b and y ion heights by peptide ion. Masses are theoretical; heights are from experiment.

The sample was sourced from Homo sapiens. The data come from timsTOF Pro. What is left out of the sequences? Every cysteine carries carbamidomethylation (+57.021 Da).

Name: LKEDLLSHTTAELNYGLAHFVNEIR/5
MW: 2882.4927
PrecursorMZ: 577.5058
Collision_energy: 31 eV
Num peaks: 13
288.2030 55 y2
457.7458 26 y7 2+
549.8063 89 y9 2+
569.8088 44 b10 2+
578.3171 100 y10 2+
630.3569 32 y5
659.8488 39 y11 2+
669.8486 20 b12 2+
712.4240 25 b6
716.8702 53 y12 2+
777.4254 35 y6
914.4843 28 y7
936.5149 17 b8

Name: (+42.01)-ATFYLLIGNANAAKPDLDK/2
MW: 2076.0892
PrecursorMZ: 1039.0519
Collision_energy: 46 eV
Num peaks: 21
262.1397 42 y2
362.1711 53 b3
375.2238 42 y3
525.2344 100 b4
587.3035 56 y5
638.3184 66 b5
715.3985 74 y6
751.4025 30 b6
786.4356 30 y7
857.4727 33 y8
864.4866 58 b7
921.5081 33 b8
971.5156 43 y9
1042.5527 8 y10
1106.5881 19 b10
1156.5957 10 y11
1213.6172 41 y12
1291.6681 10 b12
1326.7012 36 y13
1552.8694 44 y15
1702.8799 29 b16

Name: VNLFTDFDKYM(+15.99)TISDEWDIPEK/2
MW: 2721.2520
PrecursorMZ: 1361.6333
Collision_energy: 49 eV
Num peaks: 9
327.2027 32 b3
373.2082 46 y3
474.2711 100 b4
486.2922 89 y4
601.3192 12 y5
916.4411 50 y7
1031.4680 25 y8
1118.5000 44 y9
1332.6318 10 y11

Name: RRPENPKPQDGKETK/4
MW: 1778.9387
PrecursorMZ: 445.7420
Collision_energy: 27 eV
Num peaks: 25
248.1605 47 y2
270.1561 60 b4 2+
313.2095 44 b2
327.1775 42 b5 2+
375.7039 64 b6 2+
377.2031 100 y3
439.7514 49 b7 2+
451.7325 97 y8 2+
488.2778 45 b8 2+
505.2980 17 y4
539.3049 36 b4
552.3071 51 b9 2+
562.3195 57 y5
564.3064 41 y10 2+
609.8206 64 b10 2+
621.3279 38 y11 2+
638.3312 26 b11 2+
653.3478 46 b5
677.3464 30 y6
702.3787 8 b12 2+
750.4006 15 b6
805.4050 28 y7
812.4261 17 y14 2+
878.4955 33 b7
902.4578 22 y8

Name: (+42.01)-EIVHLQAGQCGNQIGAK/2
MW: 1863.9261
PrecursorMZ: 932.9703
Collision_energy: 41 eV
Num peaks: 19
275.1714 43 y3
285.1445 75 b2
384.2129 87 b3
388.2554 53 y4
516.3140 43 y5
521.2719 100 b4
634.3559 57 b5
687.3784 56 y7
762.4145 76 b6
833.4516 72 b7
847.4091 48 y8
975.4677 23 y9
1032.4891 34 y10
1103.5262 42 y11
1178.5623 47 b10
1231.5848 39 y12
1344.6688 37 y13
1349.6267 9 b12
1580.7961 32 y15

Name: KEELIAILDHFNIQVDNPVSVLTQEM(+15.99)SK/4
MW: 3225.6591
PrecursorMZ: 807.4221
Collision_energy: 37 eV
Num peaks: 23
381.1802 75 y3
387.1874 57 b3
510.2228 24 y4
519.7604 93 y9 2+
581.8270 66 b10 2+
613.3555 54 b5
617.8210 57 y11 2+
638.2814 56 y5
684.3926 97 b6
712.3826 95 b12 2+
739.3291 77 y6
768.9247 84 b13 2+
797.4767 51 b7
832.9540 64 b14 2+
852.4131 100 y7
882.4882 11 b15 2+
910.5608 27 b8
940.0016 48 b16 2+
951.4816 12 y8
997.0231 79 b17 2+
1038.5135 57 y9
1045.5494 57 b18 2+
1137.5820 20 y10

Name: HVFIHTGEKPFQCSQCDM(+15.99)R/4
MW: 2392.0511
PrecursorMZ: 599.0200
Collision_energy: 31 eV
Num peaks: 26
237.1346 82 b2
317.6766 54 b5 2+
322.1544 72 y2
384.2030 83 b3
396.7112 81 b7 2+
437.1813 59 y3
461.2325 53 b8 2+
486.6702 81 y7 2+
497.2871 99 b4
525.2800 38 b9 2+
550.6995 68 y8 2+
573.8063 54 b10 2+
597.2119 100 y4
634.3460 16 b5
647.3406 29 b11 2+
711.3699 60 b12 2+
725.2705 62 y5
735.3937 23 b6
801.3289 9 y12 2+
812.3026 80 y6
921.4577 21 b8
948.8929 51 y15 2+
972.3332 56 y7
1049.5527 16 b9
1100.3917 31 y8
1344.5129 10 y10

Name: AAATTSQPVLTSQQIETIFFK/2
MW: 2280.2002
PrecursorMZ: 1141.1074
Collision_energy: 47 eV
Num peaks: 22
294.1812 42 y2
315.1663 51 b4
416.2140 54 b5
441.2496 67 y3
503.2460 52 b6
554.3337 25 y4
631.3046 100 b7
655.3813 37 y5
728.3574 24 b8
784.4240 10 y6
827.4258 29 b9
897.5081 7 y7
940.5098 27 b10
1025.5667 7 y8
1041.5575 28 b11
1128.5895 37 b12
1240.6572 33 y10
1341.7050 7 y11
1384.7067 17 b14
1454.7889 42 y12
1497.7908 30 b15
1650.9102 31 y14

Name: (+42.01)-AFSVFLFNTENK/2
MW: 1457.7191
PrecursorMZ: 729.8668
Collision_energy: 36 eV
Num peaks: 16
261.1234 57 b2
348.1554 69 b3
390.1983 39 y3
447.2238 41 b4
491.2460 40 y4
594.2922 39 b5
605.2889 69 y5
707.3763 7 b6
752.3574 100 y6
865.4414 38 y7
968.4876 73 b8
1012.5098 86 y8
1111.5782 21 y9
1198.5779 61 b10
1198.6102 48 y10
1345.6787 28 y11